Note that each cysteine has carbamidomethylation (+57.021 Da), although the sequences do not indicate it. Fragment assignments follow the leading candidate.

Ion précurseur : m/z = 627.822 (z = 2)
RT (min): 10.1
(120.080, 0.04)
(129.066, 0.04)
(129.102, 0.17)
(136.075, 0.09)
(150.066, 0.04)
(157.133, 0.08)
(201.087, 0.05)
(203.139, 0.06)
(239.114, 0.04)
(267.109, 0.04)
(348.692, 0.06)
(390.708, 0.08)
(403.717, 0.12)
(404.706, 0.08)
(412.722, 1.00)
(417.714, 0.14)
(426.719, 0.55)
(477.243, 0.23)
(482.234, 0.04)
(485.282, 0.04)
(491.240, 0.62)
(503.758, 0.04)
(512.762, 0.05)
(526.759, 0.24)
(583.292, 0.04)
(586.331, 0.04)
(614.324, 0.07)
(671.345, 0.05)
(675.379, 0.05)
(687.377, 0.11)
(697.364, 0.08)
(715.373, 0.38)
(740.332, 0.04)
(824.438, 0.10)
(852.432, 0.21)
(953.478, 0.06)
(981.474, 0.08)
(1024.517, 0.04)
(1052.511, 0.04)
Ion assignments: 129.066 -> b2 | 201.087 -> int. EA | 203.139 -> y2 | 239.114 -> int. TH | 267.109 -> int. HE | 417.714 -> b8-H2O²⁺ | 426.719 -> b8²⁺ | 482.234 -> b9-H2O²⁺ | 485.282 -> b5 | 491.240 -> b9²⁺ | 526.759 -> b10²⁺ | 586.331 -> a6 | 614.324 -> b6 | 687.377 -> a7 | 697.364 -> b7-H2O | 715.373 -> b7 | 824.438 -> a8 | 852.432 -> b8 | 953.478 -> a9 | 981.474 -> b9 | 1024.517 -> a10 | 1052.511 -> b10
Peptide matches:
- GAISRETHEAIA (99%)
Modifications: none; Calculated mass: 1253.6364 Da; Explained intensity: 58%; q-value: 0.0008; Protein match: glutamate synthase (ferredoxin) (11415038, Q2HW53); Residues: 969-980; Measured neutral mass: 1253.629 Da; Stretches of unproven order: G1-A2, I3-R5, I11-A12

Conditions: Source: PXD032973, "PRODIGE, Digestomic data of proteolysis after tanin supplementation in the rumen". Sample: Medicago x varia. The study examines how tannin supplementation affects the fate of dietary alfalfa protein along the ruminant digestive tract, using a dynamic in vitro digester under controlled conditions. Peptides and proteins released during digestion were identified by high-resolution LC-MS/MS with label-free quantitation. Peptides from in vitro digestion extracted as in published meat-digestion protocol; identification by high-resolution LC-MS/MS (LTQ Orbitrap Velos, Q Exactive HF), label-free quantitation of peptidomic and proteomic data. Was there a digestion step? No, the peptides were measured without protease treatment.